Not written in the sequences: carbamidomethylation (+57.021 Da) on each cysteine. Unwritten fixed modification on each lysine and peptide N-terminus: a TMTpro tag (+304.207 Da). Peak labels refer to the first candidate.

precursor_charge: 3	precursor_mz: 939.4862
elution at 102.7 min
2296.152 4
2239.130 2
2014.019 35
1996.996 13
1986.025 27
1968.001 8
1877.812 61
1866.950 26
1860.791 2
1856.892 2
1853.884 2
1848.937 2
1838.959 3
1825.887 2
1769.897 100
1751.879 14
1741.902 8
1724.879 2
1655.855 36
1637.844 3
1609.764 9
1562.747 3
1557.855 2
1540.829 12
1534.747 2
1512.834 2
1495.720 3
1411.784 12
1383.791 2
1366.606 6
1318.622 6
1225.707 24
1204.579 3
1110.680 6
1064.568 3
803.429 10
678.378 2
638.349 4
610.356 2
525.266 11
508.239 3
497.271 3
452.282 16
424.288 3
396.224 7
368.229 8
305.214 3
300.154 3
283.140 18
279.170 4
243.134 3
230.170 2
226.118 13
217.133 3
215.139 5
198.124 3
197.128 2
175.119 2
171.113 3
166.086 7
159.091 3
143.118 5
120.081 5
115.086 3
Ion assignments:
  120.081 immonium F
  143.118 internal GI-CO
  159.091 immonium W
  166.086 y1
  171.113 internal GI
  198.124 internal PQ-CO
  215.139 internal IE-CO
  226.118 internal PQ
  243.134 internal IE
  279.170 y2
  283.140 internal PQG
  300.154 internal GIE
  305.214 intact tag
  396.224 internal PQGI
  424.288 a1
  452.282 b1
  525.266 internal PQGIE
  638.349 internal PQGIEL
  678.378 b3
  803.429 y7
  1110.680 b4
  1225.707 b5
  1383.791 a6
  1411.784 b6
  1512.834 a7
  1540.829 b7
  1637.844 b8-H2O
  1655.855 b8
  1741.902 a9
  1751.879 b9-H2O
  1769.897 b9
  1838.959 a10
  1848.937 b10-H2O
  1866.950 b10
  1986.025 a11
  1996.996 b11-NH3
  2014.019 b11
  2239.130 b13
  2296.152 b14
Peptide candidates:
1. FPEKDWEDNPFPQGIELF (99%)
Molecular formula: C121[13C]14H192N24[15N]4O37; Mass error: +0.5 ppm; Explained intensity: 76%; Cleavages seen: 14 of 17; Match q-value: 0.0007; From protein: SET binding factor 1 (Sbf1, M0RAP5); Position in protein: 31-48; Protein's organism: Rattus norvegicus; Observed mass: 2815.437 Da; Peptide ends: one end was not made by the enzyme

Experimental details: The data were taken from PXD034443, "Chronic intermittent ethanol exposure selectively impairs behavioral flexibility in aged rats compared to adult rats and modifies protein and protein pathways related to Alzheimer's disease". The sample under study is from Rattus norvegicus. Sample details: material: hippocampus; time: aged (70 weeks old at start); tmt mix: ethanol gavage and water gavage rats; fraction: 2. Digestion: trypsin. What were the spectra measured on? Q Exactive HF.